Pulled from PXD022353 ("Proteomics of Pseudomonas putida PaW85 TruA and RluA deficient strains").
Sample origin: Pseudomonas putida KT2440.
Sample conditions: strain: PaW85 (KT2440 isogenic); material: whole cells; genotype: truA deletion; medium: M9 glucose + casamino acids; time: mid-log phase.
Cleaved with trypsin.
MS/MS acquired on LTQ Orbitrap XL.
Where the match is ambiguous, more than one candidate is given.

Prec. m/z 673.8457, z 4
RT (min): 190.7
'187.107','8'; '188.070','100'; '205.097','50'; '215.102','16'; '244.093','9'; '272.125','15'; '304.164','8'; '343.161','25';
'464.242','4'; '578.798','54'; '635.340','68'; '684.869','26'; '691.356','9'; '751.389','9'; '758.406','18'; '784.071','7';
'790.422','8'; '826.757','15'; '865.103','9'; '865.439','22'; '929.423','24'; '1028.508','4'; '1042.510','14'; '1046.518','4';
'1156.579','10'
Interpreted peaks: y6 691.356, y7 790.422, y8^2+ 464.242, y11 1156.579, y11^2+ 578.798, y12^2+ 635.340, y13^2+ 684.869, y14^2+ 758.406, y21^3+ 784.071, y23^3+ 826.757, y24^3+ 865.103, b2 215.102, b3 272.125, b4 343.161, b10 1046.518, b10-H2O 1028.508, a2 187.107, int DGA 244.093, y24^3+ 13C 865.439
Possible identities:
1. VDGAVVDKDFMFVLGATHVC[Carbamidomethyl]QAGKK (99%)
Molecular formula: C119H190N32O35S2
Mass error: +0.9 ppm
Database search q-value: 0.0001
From protein: Tyrosine--tRNA ligase (tyrS, Q88QQ2)
Protein positions: 365-389
Organism: Pseudomonas putida
Order taken from the database: V5-F10, G15-T17, C20-K25